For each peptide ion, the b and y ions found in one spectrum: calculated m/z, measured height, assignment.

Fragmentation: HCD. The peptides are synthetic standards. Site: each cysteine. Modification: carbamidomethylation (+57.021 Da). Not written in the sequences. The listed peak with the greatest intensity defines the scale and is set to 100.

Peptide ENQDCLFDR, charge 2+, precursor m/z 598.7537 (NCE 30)
{175.119, 34.0} <y1>,
{244.093, 14.0} <b2>,
{290.146, 41.0} <y2>,
{355.668, 3.0} <y5(2+)>,
{372.151, 3.0} <b3>,
{437.214, 100.0} <y3>,
{477.211, 4.0} <y7(2+)>,
{487.178, 3.0} <b4>,
{534.232, 3.0} <y8(2+)>,
{550.298, 46.0} <y4>,
{710.329, 63.0} <y5>,
{825.356, 74.0} <y6>,
{953.415, 35.0} <y7>

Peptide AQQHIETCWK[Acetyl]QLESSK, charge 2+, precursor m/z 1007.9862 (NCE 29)
{147.113, 9.0} <y1>,
{200.103, 27.0} <b2>,
{234.145, 30.0} <y2>,
{321.177, 92.0} <y3>,
{328.162, 22.0} <b3>,
{450.219, 56.0} <y4>,
{465.220, 100.0} <b4>,
{563.304, 58.0} <y5>,
{578.305, 76.0} <b5>,
{662.809, 5.0} <b10(2+)>,
{691.362, 39.0} <y6>,
{707.347, 47.0} <b6>,
{726.838, 9.0} <b11(2+)>,
{808.395, 15.0} <b7>,
{844.409, 52.0} <y13(2+)>,
{861.468, 31.0} <y7>,
{891.417, 6.0} <b14(2+)>,
{908.438, 18.0} <y14(2+)>,
{968.425, 19.0} <b8>,
{1047.547, 21.0} <y8>,
{1154.505, 24.0} <b9>,
{1207.578, 20.0} <y9>,
{1308.625, 48.0} <y10>,
{1324.610, 25.0} <b10>,
{1437.668, 66.0} <y11>,
{1452.669, 9.0} <b11>,
{1550.752, 39.0} <y12>,
{1687.811, 7.0} <y13>

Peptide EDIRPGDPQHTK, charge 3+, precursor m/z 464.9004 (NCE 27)
{147.113, 3.0} <y1>,
{245.077, 2.0} <b2>,
{248.160, 6.0} <y2>,
{305.669, 100.0} <y5(2+)>,
{363.182, 4.0} <y6(2+)>,
{385.219, 8.0} <y3>,
{440.220, 7.0} <y8(2+)>,
{513.278, 4.0} <y4>,
{518.270, 10.0} <y9(2+)>,
{574.812, 13.0} <y10(2+)>,
{610.331, 19.0} <y5>,
{623.794, 2.0} <b11(2+)>,
{632.326, 7.0} <y11(2+)>,
{783.363, 5.0} <b7>,
{879.432, 2.0} <y8>

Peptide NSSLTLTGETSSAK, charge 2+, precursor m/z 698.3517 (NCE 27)
{147.113, 2.0} <y1>,
{202.082, 40.0} <b2>,
{289.114, 11.0} <b3>,
{305.182, 4.0} <y3>,
{392.214, 5.0} <y4>,
{402.198, 6.0} <b4>,
{493.262, 9.0} <y5>,
{497.756, 2.0} <y10(2+)>,
{503.246, 9.0} <b5>,
{616.330, 2.0} <b6>,
{622.304, 6.0} <y6>,
{679.326, 45.0} <y7>,
{780.373, 77.0} <y8>,
{893.457, 51.0} <y9>,
{994.505, 100.0} <y10>,
{1107.589, 31.0} <y11>,
{1194.621, 27.0} <y12>

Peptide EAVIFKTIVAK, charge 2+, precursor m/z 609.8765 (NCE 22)
{147.113, 24.0} <y1>,
{201.087, 47.0} <b2>,
{218.150, 32.0} <y2>,
{300.155, 83.0} <b3>,
{317.218, 12.0} <y3>,
{395.229, 7.0} <b7(2+)>,
{403.760, 4.0} <y7(2+)>,
{413.239, 24.0} <b4>,
{430.302, 5.0} <y4>,
{460.302, 31.0} <y8(2+)>,
{501.305, 3.0} <b9(2+)>,
{509.837, 91.0} <y9(2+)>,
{531.350, 22.0} <y5>,
{545.355, 37.0} <y10(2+)>,
{560.308, 12.0} <b5>,
{659.445, 40.0} <y6>,
{688.403, 3.0} <b6>,
{789.451, 4.0} <b7>,
{806.513, 100.0} <y7>,
{902.535, 11.0} <b8>,
{919.598, 82.0} <y8>,
{1001.603, 17.0} <b9>,
{1018.666, 14.0} <y9>,
{1072.640, 17.0} <b10>

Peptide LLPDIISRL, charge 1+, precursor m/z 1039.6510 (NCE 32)
{227.175, 7.0} <b2>,
{288.203, 3.0} <y2>,
{375.235, 5.0} <y3>,
{439.255, 20.0} <b4>,
{488.319, 16.0} <y4>,
{552.339, 13.0} <b5>,
{601.403, 70.0} <y5>,
{716.430, 2.0} <y6>,
{752.455, 1.0} <b7>,
{813.483, 11.0} <y7>,
{908.556, 13.0} <b8>,
{926.567, 100.0} <y8>

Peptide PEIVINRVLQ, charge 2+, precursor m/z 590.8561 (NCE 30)
{147.076, 15.0} <y1>,
{227.103, 100.0} <b2>,
{260.160, 10.0} <y2>,
{340.187, 51.0} <b3>,
{411.745, 9.0} <b7(2+)>,
{439.255, 17.0} <b4>,
{461.279, 9.0} <b8(2+)>,
{515.330, 5.0} <y4>,
{517.821, 6.0} <b9(2+)>,
{552.339, 3.0} <b5>,
{629.373, 24.0} <y5>,
{666.382, 2.0} <b6>,
{742.457, 61.0} <y6>,
{822.483, 4.0} <b7>,
{841.525, 63.0} <y7>,
{921.552, 8.0} <b8>,
{954.609, 67.0} <y8>,
{1034.636, 12.0} <b9>,
{1083.652, 19.0} <y9>